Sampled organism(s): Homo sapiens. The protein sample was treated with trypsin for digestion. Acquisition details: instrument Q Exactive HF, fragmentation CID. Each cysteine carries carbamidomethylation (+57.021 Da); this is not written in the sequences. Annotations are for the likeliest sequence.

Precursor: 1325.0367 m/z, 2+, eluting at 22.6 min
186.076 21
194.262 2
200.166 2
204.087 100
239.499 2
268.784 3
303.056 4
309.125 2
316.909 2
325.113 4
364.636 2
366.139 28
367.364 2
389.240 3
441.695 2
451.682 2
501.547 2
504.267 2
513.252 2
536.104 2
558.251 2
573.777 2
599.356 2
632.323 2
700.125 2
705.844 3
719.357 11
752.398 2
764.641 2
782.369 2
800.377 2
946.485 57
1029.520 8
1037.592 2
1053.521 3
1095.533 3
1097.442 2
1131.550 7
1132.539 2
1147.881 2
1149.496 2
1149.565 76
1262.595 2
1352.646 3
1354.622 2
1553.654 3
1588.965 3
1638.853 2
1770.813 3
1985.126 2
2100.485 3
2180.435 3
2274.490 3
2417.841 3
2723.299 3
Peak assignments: 186.076 -> HexNAc-H2O; 204.087 -> HexNAc; 366.139 -> HexHexNAc; 389.240 -> y(3); 504.267 -> y(4); 558.251 -> b(5); 632.323 -> y(5); 719.357 -> y(6); 782.369 -> b(7)-H2O; 800.377 -> b(7); 946.485 -> Y0; 1149.565 -> Y1; 1352.646 -> Y2
Hits:
- N(HexNAc2Hex8)ISQDLEK, 0.90
Mods: an N-glycan of composition HexNAc2Hex8 on N1
Calculated mass: 2648.0581 Da
Error: +0.3 ppm
Bonds covered: 5 of 7
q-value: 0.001
Species: Homo sapiens
Order not shown by the fragments: N1-I2, L6-E7